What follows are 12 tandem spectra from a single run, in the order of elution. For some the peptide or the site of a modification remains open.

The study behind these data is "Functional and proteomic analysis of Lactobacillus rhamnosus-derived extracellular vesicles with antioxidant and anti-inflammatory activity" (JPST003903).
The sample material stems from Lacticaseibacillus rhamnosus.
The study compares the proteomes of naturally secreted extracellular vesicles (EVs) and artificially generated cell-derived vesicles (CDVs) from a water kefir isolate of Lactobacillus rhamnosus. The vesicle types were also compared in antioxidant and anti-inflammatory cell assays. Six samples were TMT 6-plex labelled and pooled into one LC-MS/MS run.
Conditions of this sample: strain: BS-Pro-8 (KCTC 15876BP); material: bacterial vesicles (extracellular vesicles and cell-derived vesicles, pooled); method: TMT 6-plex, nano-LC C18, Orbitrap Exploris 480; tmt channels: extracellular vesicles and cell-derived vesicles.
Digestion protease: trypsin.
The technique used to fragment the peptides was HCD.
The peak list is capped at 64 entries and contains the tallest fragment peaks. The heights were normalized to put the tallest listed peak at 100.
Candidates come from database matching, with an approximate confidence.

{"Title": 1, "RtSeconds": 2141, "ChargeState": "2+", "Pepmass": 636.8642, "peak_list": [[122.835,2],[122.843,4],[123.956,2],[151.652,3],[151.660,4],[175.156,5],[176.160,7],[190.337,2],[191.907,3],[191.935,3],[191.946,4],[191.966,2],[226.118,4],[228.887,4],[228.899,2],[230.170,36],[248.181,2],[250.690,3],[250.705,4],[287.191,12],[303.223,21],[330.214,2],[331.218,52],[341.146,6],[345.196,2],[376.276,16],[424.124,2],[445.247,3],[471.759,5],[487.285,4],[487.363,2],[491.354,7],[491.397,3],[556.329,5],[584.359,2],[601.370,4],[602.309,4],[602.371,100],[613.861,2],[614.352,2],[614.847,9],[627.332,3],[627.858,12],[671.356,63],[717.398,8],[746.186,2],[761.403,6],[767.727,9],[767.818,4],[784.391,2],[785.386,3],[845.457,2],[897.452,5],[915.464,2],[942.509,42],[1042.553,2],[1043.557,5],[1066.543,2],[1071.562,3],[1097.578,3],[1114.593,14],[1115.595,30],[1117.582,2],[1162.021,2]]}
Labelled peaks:
376.276: y1+ +K[TMT6plex]
602.371: y3+ +PE
717.398: y4+ +D
845.457: y5+ +Q
942.509: y6+ +P
471.759: y6++
331.218: b1+ +[TMT6plex]-T
556.329: b3+ +PQ
671.356: b4+ +D
897.452: b6+ +PE
584.359: y3-H2O+
303.223: a1+
627.858: precursor-H2O++
226.118: PQ internal
341.146: PQD internal
230.170: whole tag
First choice: [TMT6plex]-TPQDPEK[TMT6plex], moderate

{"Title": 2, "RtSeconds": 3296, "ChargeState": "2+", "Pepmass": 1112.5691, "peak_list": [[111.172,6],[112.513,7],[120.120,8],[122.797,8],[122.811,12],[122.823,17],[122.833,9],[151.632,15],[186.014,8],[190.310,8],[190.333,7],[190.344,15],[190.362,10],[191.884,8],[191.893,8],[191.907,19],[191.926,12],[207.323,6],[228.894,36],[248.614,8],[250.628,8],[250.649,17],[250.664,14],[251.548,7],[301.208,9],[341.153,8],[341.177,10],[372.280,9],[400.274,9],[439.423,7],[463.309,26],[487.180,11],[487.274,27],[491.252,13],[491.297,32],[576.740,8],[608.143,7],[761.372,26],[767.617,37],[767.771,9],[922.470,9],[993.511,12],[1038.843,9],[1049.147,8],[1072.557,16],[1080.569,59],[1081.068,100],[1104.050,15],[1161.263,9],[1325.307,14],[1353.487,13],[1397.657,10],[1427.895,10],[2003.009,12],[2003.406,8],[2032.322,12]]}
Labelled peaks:
463.309: y2+ +SK[TMT6plex]
922.470: y6+
993.511: y7+ +A
301.208: b1+ +[TMT6plex]-A
400.274: b2+ +V
372.280: a2+
1080.569: precursor-CH4SO++
1104.050: precursor-NH3++
1081.068: precursor-CH4SO++ isotope
First choice: [TMT6plex]-AVM[Oxidation]NNGINATAENTDSK[TMT6plex], moderate

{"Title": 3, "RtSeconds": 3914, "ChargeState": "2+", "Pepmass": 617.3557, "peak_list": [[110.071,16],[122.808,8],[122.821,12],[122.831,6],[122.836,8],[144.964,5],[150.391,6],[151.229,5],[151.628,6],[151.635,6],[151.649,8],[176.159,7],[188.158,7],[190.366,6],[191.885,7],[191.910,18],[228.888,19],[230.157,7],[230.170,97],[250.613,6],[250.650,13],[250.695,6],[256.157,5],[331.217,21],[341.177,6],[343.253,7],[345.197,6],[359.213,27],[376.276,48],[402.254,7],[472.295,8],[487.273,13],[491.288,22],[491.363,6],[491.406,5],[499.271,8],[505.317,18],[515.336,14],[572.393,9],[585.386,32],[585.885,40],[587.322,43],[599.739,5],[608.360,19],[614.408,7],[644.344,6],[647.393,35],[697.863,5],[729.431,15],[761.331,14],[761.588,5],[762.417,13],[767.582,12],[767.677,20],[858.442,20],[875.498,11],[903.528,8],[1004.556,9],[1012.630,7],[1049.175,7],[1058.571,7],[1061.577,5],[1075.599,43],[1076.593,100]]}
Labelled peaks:
376.276: y1+ +K[TMT6plex]
647.393: y4+ +GVD
762.417: y5+ +D
875.498: y6+ +L
359.213: b1+ +[TMT6plex]-E
472.295: b2+ +L
587.322: b3+ +D
644.344: b4+ +G
858.442: b6+ +VD
331.217: a1+
230.170: whole tag
First choice: [TMT6plex]-ELDGVDK[TMT6plex], moderate

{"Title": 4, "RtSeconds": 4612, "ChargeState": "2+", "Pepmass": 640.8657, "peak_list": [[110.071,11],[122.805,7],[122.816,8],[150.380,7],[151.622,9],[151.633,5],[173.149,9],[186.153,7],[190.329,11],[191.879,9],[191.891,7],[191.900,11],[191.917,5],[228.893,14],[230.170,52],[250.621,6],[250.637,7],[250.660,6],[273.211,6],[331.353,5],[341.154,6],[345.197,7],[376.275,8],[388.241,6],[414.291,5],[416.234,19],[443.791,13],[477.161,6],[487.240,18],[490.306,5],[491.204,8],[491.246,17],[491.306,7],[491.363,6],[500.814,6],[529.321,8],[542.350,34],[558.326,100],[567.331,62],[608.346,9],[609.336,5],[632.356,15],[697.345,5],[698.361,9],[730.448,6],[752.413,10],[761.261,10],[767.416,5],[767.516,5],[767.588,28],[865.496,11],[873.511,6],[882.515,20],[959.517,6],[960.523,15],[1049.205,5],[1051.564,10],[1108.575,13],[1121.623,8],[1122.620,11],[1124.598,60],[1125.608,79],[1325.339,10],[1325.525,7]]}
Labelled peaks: none made
First choice: unknown

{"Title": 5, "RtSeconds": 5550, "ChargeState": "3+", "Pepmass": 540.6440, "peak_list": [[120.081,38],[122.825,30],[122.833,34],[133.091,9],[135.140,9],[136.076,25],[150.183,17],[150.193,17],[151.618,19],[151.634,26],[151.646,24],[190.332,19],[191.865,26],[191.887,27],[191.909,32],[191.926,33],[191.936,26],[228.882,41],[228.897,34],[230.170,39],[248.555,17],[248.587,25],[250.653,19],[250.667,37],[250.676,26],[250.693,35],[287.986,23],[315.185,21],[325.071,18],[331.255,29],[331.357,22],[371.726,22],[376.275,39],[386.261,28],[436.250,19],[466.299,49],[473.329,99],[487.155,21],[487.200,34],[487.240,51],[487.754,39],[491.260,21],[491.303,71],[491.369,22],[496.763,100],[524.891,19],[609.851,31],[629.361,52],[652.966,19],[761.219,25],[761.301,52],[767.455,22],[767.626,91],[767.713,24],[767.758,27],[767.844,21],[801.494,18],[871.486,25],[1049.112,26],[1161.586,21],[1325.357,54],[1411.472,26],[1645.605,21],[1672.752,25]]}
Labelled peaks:
376.275: y1+ +K[TMT6plex]
473.329: y2+ +P
466.299: b2+ +[TMT6plex]-HV
629.361: b3+ +Y
315.185: b3++
371.726: b4++ +L
871.486: b5+ +E
436.250: b5++
120.081: imm F
136.076: imm Y
230.170: whole tag
First choice: [TMT6plex]-HVYLEFEPK[TMT6plex], moderate

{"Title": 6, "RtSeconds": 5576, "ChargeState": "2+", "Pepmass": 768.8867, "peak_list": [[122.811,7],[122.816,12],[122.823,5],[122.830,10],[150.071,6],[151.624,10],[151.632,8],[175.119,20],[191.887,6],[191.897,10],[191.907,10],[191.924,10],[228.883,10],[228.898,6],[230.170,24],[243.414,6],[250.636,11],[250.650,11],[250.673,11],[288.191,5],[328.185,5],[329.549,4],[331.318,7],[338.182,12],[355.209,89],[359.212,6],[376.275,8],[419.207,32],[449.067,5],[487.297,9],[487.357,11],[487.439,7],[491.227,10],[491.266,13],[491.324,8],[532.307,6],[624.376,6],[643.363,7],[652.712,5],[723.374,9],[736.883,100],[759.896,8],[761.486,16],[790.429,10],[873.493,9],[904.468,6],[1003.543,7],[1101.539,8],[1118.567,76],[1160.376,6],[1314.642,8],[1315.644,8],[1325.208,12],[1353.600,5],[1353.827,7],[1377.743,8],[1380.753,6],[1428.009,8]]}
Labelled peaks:
175.119: y1+ +R
419.207: y3+ +PM[Oxidation]
359.212: b1+ +[TMT6plex]-E
643.363: b4+ +GNL
790.429: b5+ +F
904.468: b6+ +N
1003.543: b7+ +V
1118.567: b8+ +D
355.209: y3-CH4SO+
1101.539: b8-NH3+
736.883: precursor-CH4SO++
230.170: whole tag
First choice: [TMT6plex]-EGNLFNVDPM[Oxidation]R, high
Precursor error: -1.1 ppm
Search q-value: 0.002
Organism: Lacticaseibacillus rhamnosus
Stretches of unproven order: G2-L4, P9-M10

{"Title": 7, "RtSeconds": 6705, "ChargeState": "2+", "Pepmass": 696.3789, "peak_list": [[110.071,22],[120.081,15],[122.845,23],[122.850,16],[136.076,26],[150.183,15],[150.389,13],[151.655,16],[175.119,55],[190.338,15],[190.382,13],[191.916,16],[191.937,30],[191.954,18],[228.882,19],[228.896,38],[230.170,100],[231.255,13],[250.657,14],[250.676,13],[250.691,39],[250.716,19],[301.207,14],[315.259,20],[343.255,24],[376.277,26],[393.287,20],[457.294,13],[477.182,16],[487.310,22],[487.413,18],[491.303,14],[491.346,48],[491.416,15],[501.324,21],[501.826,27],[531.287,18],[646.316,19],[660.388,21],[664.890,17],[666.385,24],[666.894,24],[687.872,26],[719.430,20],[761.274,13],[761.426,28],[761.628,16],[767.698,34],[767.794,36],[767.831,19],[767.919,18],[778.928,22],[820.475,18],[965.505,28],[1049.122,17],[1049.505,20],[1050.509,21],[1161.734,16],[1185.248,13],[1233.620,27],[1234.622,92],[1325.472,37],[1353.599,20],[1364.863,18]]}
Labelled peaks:
175.119: y1+ +R
1049.505: y8+
343.255: b1+ +[TMT6plex]-L
457.294: b2+ +N
719.430: b4+ +YV
820.475: b5+ +T
315.259: a1+
687.872: precursor-NH3++
120.081: imm F
136.076: imm Y
230.170: whole tag
1050.509: y8+ isotope
First choice: [TMT6plex]-LNYVTYSFR, low

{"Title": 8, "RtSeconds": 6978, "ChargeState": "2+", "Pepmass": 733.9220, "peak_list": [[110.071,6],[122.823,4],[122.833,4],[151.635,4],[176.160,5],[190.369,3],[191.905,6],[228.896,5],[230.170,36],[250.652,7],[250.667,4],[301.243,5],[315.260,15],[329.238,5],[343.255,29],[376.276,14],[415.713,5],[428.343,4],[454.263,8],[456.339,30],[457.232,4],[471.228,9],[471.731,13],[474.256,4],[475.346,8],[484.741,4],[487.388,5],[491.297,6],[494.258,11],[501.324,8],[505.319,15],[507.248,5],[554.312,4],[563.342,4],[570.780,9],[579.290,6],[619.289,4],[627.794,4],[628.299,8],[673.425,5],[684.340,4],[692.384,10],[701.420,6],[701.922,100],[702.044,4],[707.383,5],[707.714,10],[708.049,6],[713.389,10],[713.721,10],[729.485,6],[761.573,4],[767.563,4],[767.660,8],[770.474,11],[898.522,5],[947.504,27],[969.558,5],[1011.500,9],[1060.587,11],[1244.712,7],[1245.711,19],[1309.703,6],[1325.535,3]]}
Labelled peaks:
376.276: y1+ +K[TMT6plex]
505.319: y2+ +E
1011.500: y6+
343.255: b1+ +[TMT6plex]-I
456.339: b2+ +L
947.504: y6-CH4SO+
1060.587: y7-CH4SO+
898.522: b6-CH4SO+
315.260: a1+
428.343: a2+
701.922: precursor-CH4SO++
230.170: whole tag
First choice: [TMT6plex]-ILPM[Oxidation]FDEK[TMT6plex], low

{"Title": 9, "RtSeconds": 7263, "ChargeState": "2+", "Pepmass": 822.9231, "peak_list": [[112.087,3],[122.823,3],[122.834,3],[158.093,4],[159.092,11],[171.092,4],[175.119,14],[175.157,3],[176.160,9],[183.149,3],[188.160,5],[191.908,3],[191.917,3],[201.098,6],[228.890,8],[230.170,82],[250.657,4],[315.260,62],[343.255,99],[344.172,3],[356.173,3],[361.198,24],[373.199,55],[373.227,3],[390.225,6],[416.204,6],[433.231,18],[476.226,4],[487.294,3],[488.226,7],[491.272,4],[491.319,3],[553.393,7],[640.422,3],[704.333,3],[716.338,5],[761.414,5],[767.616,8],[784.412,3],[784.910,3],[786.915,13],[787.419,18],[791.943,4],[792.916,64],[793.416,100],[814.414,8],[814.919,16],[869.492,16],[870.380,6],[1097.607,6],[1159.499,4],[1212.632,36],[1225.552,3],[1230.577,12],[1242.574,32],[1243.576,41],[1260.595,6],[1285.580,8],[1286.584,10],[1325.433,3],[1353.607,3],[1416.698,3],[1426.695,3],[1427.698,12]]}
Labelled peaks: none made
First choice: none found

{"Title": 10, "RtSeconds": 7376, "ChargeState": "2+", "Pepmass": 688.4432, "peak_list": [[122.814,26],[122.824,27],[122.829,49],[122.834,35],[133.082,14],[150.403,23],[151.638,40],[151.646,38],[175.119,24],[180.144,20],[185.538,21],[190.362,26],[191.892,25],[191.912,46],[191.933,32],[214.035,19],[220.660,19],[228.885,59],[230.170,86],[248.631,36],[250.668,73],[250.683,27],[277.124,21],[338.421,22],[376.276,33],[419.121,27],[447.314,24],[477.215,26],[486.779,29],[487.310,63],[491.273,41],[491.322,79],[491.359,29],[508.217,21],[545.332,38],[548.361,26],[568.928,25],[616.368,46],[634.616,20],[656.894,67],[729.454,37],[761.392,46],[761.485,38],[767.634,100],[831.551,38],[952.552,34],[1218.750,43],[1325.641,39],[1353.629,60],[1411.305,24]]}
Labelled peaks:
376.276: y1+ +K[TMT6plex]
447.314: y2+ +A
548.361: y3+ +T
831.551: y6+ +ALV
545.332: b3+ +[TMT6plex]-AMI
616.368: b4+ +A
729.454: b5+ +L
230.170: whole tag
First choice: [TMT6plex]-AMIALVTAK[TMT6plex], high
Precursor error: +3.2 ppm
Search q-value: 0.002
Organism: Lacticaseibacillus rhamnosus
Stretches of unproven order: A1-I3

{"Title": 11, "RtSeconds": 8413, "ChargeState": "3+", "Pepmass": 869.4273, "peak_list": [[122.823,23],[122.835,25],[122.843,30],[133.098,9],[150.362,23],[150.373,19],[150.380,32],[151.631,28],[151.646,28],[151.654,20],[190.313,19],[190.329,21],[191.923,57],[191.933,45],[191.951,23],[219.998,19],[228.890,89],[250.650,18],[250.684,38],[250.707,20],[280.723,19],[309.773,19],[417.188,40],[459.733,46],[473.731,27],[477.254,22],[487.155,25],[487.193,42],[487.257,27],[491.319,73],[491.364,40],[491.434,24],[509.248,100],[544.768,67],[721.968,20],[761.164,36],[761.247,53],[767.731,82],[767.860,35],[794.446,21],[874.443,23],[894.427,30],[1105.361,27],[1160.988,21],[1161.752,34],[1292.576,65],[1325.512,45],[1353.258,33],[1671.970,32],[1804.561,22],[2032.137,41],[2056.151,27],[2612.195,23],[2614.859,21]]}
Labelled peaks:
894.427: y8+
1292.576: y12+
417.188: b5++
473.731: b6++ +I
509.248: b7++ +A
544.768: b8++ +A
First choice: [TMT6plex]-M[Oxidation]MHMGIAAILPEGDDESLAGFR, low / [TMT6plex]-MM[Oxidation]HMGIAAILPEGDDESLAGFR, very low / [TMT6plex]-MMHM[Oxidation]GIAAILPEGDDESLAGFR, very low
The site of the modification is ambiguous.

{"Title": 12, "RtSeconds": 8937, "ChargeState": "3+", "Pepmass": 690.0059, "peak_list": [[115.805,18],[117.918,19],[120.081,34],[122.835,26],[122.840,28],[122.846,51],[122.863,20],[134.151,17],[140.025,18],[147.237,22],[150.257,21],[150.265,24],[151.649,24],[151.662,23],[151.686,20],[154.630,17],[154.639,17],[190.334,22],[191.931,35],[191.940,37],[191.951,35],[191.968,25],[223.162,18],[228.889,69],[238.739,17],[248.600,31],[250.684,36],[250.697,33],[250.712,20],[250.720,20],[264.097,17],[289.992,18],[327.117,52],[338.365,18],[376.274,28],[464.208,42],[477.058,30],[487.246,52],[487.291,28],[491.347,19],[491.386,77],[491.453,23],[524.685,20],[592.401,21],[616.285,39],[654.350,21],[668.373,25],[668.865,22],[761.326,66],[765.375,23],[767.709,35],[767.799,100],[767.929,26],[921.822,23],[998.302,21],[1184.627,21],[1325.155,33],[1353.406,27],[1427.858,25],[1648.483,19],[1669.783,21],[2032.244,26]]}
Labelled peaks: none made
First choice: none found